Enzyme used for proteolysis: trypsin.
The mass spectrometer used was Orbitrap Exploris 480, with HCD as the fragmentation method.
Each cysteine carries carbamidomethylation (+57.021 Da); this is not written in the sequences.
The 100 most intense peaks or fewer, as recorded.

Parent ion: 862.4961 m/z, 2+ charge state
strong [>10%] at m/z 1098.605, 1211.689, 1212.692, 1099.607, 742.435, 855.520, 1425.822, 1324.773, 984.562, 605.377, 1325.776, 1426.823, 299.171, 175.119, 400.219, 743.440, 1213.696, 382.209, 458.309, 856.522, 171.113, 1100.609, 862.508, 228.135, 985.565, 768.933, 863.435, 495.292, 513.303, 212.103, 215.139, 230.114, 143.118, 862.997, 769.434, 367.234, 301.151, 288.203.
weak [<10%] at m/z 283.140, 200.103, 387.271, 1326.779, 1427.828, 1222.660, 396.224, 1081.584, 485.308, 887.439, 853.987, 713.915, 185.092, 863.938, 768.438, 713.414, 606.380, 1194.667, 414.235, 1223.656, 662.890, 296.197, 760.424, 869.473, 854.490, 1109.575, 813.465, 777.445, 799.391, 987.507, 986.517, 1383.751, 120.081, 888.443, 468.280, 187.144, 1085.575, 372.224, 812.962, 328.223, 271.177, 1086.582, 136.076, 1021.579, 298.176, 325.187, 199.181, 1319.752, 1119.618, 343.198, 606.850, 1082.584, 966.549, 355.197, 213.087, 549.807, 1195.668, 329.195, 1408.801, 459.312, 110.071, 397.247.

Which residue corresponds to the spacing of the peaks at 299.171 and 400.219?
The gap equals 101.048 and corresponds to threonine (T), which has a residue mass of 101.048.

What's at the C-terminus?
R = arginine.

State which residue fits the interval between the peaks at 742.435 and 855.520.
The distance between the peaks is 113.085, which fits the residue mass of leucine or isoleucine (L/I), 113.084.

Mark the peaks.
y1 +R at 175.119; y2 +I at 288.203; y3 +V at 387.271; y4 +A at 458.309; y5 +F at 605.377; y6 +H at 742.435; y7 +I at 855.520; y8 +E at 984.562; y9 +N at 1098.605; y9^2 at 549.807; y10 +L at 1211.689; y11 +L at 1324.773; y11^2 at 662.890; y12 +T at 1425.822; y12^2 at 713.414; y13^2 +Q at 777.445; y14^2 +A at 812.962; b2 +VA at 171.113; b3 +Q at 299.171; b4 +T at 400.219; b5 +L at 513.303; b8 +LNE at 869.473; b10 +IH at 1119.618; y8-18 at 966.549; y9-17 at 1081.584; y10-17 at 1194.667; y12-17 at 1408.801; y13-18^2 at 768.438; y13-17^2 at 768.933; b4-18 at 382.209; b5-18 at 495.292; a2 at 143.118; a3 at 271.177; a4 at 372.224; a5 at 485.308; precursor-17^2 at 853.987; int. TL-28 at 187.144; int. AQ at 200.103; int. QT-18 at 212.103; int. TL at 215.139; int. LN at 228.135; int. QT at 230.114; int. AQT-18 at 283.140; int. AQT at 301.151; int. QTL-18 at 325.187; int. TLL at 328.223; int. QTL at 343.198; int. AQTL at 414.235; immonium H at 110.071; immonium F at 120.081; y4 13C at 459.312; y5 13C at 606.380; y12^2 13C at 713.915; y6 13C at 743.440; y13-17^2 13C at 769.434; y14^2 13C at 813.465; precursor-17^2 13C at 854.490; y7 13C at 856.522; y8 13C at 985.565; y9-17 13C at 1082.584; y9 13C at 1099.607; y9 13C2 at 1100.609; y10-17 13C at 1195.668; y10 13C at 1212.692; y10 13C2 at 1213.696; y11 13C at 1325.776; y11 13C2 at 1326.779; y12 13C at 1426.823; y12 13C2 at 1427.828

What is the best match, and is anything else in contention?
VAQTLLNEIHFAVIR
Confidence: very high, 99%

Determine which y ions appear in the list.
y1, y2, y3, y4, y5, y6, y7, y8, y9, y10, y11, y12, y13 and y14.

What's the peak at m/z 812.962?
The ion y14^2 gives the peak at m/z 812.962; it corresponds to the last 14 residues (AQTLLNEIHFAVIR), charge 2+.